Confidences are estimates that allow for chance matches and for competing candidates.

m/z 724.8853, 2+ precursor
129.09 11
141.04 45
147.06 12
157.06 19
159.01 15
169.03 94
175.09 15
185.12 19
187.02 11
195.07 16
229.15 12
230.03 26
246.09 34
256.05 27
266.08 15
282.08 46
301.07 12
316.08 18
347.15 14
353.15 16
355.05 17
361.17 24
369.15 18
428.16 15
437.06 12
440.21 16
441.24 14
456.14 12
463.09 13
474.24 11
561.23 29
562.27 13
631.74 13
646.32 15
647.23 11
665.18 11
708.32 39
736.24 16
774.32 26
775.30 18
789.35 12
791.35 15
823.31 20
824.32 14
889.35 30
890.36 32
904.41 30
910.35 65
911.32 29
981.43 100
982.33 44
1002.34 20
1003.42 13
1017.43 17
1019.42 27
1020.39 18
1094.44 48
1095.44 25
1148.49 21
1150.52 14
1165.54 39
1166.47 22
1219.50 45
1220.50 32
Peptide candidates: {"VSPAIASDFSLDVK": "very high, 99%"}
PTMs: none
Molecular formula: C65H105N15O22
Calculated monoisotopic mass: 1447.7559 Da
Error: +0.1 ppm
Bond coverage: 12 of 13
Source protein: FeS assembly protein SufD (Tery_4357, Q10WM5)
Residues: 23-36
Taxon: Trichodesmium erythraeum
Measured neutral mass: 1447.756 Da
Fragment annotation: y1-H2O = 129.09; y1 = 147.06; a2 = 159.01; b2-H2O = 169.03; b2 = 187.02; y2 = 246.09; a3 = 256.05; b3-H2O = 266.08; b4 = 355.05; y3 = 361.17; a5 = 440.21; y4-H2O or y8^2+ = 456.14; y4 = 474.24; y5 = 561.23; y5 isotope = 562.27; y12^2+ = 631.74; y6 = 708.32; y7 = 823.31; y7 isotope = 824.32; y8 = 910.35; y8 isotope = 911.32; y9 = 981.43; y9 isotope = 982.33; y10 = 1094.44; y10 isotope = 1095.44; y11-NH3 = 1148.49; y11 = 1165.54; y11 isotope = 1166.47

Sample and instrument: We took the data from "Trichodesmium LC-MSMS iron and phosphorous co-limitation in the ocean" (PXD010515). Organism: Trichodesmium erythraeum IMS101. The sample: strain: IMS101. enzyme=trypsin. Instrument of acquisition: Orbitrap Fusion. Fragment m/z values are accurate only to about 0.5.